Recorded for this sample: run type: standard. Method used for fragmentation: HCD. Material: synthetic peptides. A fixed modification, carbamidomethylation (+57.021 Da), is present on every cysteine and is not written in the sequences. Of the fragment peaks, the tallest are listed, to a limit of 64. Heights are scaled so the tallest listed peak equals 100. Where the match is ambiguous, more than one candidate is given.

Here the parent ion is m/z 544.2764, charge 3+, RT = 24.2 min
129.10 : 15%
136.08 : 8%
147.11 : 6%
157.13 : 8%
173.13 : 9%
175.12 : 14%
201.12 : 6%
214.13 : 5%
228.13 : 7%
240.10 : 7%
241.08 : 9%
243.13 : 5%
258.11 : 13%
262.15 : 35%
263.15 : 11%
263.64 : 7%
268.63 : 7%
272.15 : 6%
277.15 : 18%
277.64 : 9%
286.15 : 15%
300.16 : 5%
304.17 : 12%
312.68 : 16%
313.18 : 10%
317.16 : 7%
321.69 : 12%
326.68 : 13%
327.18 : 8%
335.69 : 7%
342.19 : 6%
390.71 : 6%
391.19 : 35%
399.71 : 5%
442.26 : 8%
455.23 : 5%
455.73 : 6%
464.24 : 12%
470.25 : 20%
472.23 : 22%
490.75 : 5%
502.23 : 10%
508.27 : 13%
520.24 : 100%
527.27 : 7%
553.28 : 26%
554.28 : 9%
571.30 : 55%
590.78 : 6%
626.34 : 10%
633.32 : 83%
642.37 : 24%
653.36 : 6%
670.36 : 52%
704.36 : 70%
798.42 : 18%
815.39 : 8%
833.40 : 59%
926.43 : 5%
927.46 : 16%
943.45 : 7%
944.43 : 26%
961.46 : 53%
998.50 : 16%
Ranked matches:
1) GRQQTVQEAIEESR (99%)
Chemical formula: C65H111N23O26 | Measured neutral mass: 1629.807 Da | Order not fixed by the main ion series: G1-R2
Marked peaks: int TV-28 173.13 | y1 175.12 | int TV 201.12 | b2 214.13 | int VQ 228.13 | int QE-18 240.10 | int IE 243.13 | int QE 258.11 | y2 262.15 | b5-18(2+) 277.15 | b5-17(2+) 277.64 | b5(2+) 286.15 | y5(2+) 317.16 | b6-18(2+) 326.68 | b6(2+) 335.69 | b3 342.19 | b7-18(2+) 390.71 | y3 391.19 | b7(2+) 399.71 | a4 442.26 | b8-18(2+) 455.23 | b8(2+) 464.24 | b4 470.25 | y8-18(2+) 472.23 | b9-18(2+) 490.75 | y4-18 502.23 | y4 520.24 | b5-18 553.28 | b5 571.30 | y5 633.32 | a6 642.37 | b6 670.36 | y6 704.36 | b7 798.42 | y7-18 815.39 | y7 833.40 | b8 927.46 | y8-18 943.45 | y8-17 944.43 | y8 961.46 | b9 998.50